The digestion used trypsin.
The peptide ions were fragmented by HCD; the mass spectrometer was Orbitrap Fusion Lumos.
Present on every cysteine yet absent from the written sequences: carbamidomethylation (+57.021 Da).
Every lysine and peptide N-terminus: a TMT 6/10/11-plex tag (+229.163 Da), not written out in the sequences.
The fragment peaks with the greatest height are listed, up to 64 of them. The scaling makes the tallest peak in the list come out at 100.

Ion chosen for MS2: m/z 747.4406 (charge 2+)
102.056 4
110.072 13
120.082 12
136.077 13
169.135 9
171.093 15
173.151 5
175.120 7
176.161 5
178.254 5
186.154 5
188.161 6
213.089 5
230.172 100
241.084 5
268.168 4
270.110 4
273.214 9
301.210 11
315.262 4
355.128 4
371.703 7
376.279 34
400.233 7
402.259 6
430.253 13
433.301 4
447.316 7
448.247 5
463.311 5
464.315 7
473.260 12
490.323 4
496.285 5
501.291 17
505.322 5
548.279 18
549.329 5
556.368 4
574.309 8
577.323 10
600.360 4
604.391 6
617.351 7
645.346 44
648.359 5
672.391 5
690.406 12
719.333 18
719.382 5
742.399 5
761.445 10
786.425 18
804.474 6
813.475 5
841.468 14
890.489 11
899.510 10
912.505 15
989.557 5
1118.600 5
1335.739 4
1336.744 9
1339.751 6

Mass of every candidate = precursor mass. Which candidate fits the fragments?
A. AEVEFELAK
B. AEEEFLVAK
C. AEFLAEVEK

Option C.

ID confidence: confident
Ions assigned: 102.056 [E immonium], 120.082 [F immonium], 230.172 [cleaved tag], 273.214 [a1], 301.210 [b1], 376.279 [y1], 402.259 [a2], 430.253 [b2], 505.322 [y2], 549.329 [a3], 577.323 [b3], 604.391 [y3], 672.391 [b4-H2O], 690.406 [b4], 761.445 [b5], 804.474 [y5], 890.489 [b6], 989.557 [b7], 1118.600 [b8]